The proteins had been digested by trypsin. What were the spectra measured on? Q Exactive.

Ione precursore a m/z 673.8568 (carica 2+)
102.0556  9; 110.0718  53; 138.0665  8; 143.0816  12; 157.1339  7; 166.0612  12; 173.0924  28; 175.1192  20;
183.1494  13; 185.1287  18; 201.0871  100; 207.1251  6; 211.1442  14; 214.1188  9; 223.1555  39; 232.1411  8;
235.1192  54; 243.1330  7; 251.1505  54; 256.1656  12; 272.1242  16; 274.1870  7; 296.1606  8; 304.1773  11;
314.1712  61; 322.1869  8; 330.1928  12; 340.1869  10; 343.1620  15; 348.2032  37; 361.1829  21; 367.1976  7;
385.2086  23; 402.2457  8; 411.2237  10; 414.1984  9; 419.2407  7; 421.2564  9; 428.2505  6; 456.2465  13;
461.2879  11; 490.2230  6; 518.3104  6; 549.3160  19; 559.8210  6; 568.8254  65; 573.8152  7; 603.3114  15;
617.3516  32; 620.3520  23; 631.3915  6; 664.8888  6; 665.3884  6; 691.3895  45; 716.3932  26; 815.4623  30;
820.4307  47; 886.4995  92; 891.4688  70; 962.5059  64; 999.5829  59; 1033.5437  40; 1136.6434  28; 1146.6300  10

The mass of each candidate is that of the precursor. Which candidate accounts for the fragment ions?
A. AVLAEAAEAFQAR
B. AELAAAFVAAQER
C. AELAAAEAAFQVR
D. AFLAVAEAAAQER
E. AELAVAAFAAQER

Choose C, AELAAAEAAFQVR.

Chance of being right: 0.99
Interpreted peaks: 102.0556: immonium E; 143.0816: internal-AA; 157.1339: internal-LA-CO; 173.0924: a2; 175.1192: y1; 185.1287: internal-LA; 201.0871: b2; 214.1188: internal-AAA; 243.1330: internal-EL; 256.1656: internal-LAA; 272.1242: internal-AAE; 274.1870: y2; 296.1606: b3-H2O; 314.1712: b3; 343.1620: internal-AAAE; 367.1976: b4-H2O; 385.2086: b4; 402.2457: y3; 428.2505: a5; 456.2465: b5; 549.3160: y4; 573.8152: y11^2+; 620.3520: y5; 691.3895: y6; 820.4307: y7; 891.4688: y8; 962.5059: y9; 1033.5437: y10; 1146.6300: y11
Another precursor seems to contribute: IPHLAVIIEERG (2+), giving 211.1442: b2; 232.1411: y2; 348.2032: b3; 361.1829: y3; 461.2879: b4; 490.2230: y4; 603.3114: y5; 631.3915: b6; 716.3932: y6; 815.4623: y7; 886.4995: y8; 999.5829: y9; 1136.6434: y10